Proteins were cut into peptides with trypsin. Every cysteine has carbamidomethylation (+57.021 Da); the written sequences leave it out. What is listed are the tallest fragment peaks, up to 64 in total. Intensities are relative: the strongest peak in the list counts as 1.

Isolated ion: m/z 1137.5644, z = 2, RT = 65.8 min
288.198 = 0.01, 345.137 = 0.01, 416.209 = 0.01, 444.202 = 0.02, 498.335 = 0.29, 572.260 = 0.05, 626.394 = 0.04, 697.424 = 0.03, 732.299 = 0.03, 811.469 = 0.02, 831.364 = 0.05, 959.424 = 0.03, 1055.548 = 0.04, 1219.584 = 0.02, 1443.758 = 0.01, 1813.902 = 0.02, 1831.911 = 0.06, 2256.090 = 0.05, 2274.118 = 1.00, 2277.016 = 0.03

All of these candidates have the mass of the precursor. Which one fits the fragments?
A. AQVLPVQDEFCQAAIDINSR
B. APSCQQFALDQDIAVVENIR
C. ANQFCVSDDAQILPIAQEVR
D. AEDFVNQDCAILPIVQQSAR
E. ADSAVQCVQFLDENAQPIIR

E: ADSAVQCVQFLDENAQPIIR. b and y ions matched: 0 for A, 1 for B, 1 for C, 1 for D and 14 for E.

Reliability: 99%
Matched peaks:
- 288.198: y2
- 345.137: b4
- 416.209: a5
- 444.202: b5
- 498.335: y4
- 572.260: b6
- 626.394: y5
- 697.424: y6
- 732.299: b7
- 811.469: y7
- 831.364: b8
- 959.424: b9
- 1055.548: y9
- 1219.584: b11
- 1443.758: y12
- 1813.902: y15-NH3